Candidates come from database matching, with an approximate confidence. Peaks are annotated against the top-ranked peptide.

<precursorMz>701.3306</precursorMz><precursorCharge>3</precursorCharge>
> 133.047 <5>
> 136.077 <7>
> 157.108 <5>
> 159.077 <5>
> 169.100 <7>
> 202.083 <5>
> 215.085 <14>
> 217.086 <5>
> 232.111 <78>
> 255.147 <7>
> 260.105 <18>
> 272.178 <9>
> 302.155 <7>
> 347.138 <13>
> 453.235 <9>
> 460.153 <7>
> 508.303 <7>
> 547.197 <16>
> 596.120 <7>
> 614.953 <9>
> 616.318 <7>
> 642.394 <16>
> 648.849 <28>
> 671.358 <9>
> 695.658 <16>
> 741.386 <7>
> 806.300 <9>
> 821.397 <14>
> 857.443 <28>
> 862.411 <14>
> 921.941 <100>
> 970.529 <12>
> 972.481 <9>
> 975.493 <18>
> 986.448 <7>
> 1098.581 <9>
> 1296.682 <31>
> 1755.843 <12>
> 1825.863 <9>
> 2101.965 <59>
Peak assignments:
| m/z | ion |
|---|---|
| 136.077 | immonium Y |
| 157.108 | y1-H2O |
| 202.083 | internal SN |
| 232.111 | a2 |
| 255.147 | y2-NH3 |
| 260.105 | b2 |
| 347.138 | b3 |
| 508.303 | y4 |
| 648.849 | y10^2 |
| 671.358 | y5 |
| 695.658 | p-NH3^3 |
| 741.386 | y12^2 |
| 806.300 | b7 |
| 821.397 | y13^2 |
| 857.443 | y6 |
| 921.941 | y15^2 |
| 970.529 | y7 |
| 1098.581 | y8 |
| 1296.682 | y10 |
| 1755.843 | y14 |
| 1825.863 | y15-NH3 |
| 2101.965 | p |
First choice: C(cam)VSNC(cam)GQPTQIWYHVPR
Est. probability: 99%
Modifications: carbamidomethylation on C1 and carbamidomethylation on C5; Elemental formula: C91H136N28O26S2; Explained intensity: 74%; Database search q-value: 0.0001; Measured neutral mass: 2100.970 Da; Residues the ladder does not order: C1-V2, G6-Q7, P8-T9, H14-R17

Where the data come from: Derived from Actinidia chinensis. Recorded for this sample: material: extracellular vesicles from pollen; treatment: germinated pollen; medium: germination medium (10% sucrose, boric acid, calcium nitrate). Digestion protease: trypsin. The instrument in this experiment was TripleTOF 6600.